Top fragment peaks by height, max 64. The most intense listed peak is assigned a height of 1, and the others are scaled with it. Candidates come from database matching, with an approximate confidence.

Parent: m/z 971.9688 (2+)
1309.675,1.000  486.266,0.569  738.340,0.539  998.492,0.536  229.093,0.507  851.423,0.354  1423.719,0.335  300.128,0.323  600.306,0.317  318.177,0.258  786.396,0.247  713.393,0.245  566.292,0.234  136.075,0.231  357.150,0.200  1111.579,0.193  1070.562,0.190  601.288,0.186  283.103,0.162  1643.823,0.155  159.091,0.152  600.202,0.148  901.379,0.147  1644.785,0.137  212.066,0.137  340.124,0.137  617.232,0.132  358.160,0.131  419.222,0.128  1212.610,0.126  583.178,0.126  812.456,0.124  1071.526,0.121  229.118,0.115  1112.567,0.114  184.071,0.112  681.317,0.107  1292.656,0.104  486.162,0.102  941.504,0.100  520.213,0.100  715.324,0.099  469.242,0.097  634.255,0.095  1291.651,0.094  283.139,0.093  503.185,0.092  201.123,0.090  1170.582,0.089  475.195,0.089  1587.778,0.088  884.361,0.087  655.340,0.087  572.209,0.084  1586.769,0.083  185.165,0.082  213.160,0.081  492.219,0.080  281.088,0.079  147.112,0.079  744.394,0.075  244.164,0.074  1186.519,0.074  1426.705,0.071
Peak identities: 147.11 = y1, 318.18 = y3, 419.22 = y4, 566.29 = y5, 681.32 = y6, 738.34 = y7, 851.42 = y8, 998.49 = y9, 1111.58 = y10, 1212.61 = y11, 1309.68 = y12, 655.34 = y12++, 1423.72 = y13, 1586.77 = y14, 229.09 = b2, 300.13 = b3, 357.15 = b4, 520.21 = b5, 634.26 = b6, 1291.65 = y12-H2O, 1292.66 = y12-NH3, 212.07 = b2-NH3, 283.10 = b3-NH3, 340.12 = b4-NH3, 503.19 = b5-NH3, 617.23 = b6-NH3, 492.22 = a5, 136.08 = immonium Y, 1587.78 = y14 13C
Candidate peptides:
1) NNAGYNPTLFLGDFTGNK	99%
Chemical formula: C87H127N23O28
Calculated monoisotopic mass: 1941.9221 Da
Bond coverage: 15 of 17
Protein match: Inner spore coat protein (BATR1942_18400, A0ABM5M311)
Location: 126-143
Taxon: Bacillus atrophaeus
Order taken from the database: G16-N17
Further peaks fit a co-eluting peptide: MQNNINGEWVDSTGAEVEEVINPANGK, 3+, precursor 972.45. Ions: 486.27 = y5, 600.31 = y6, 713.39 = y7, 812.46 = y8, 901.38 = b8, 941.50 = y9, 1186.52 = b10, 1426.71 = y14

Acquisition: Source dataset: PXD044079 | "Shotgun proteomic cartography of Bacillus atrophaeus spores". Sample species: Bacillus atrophaeus ATCC 9372. Digestion: trypsin. Acquired on Q Exactive HF.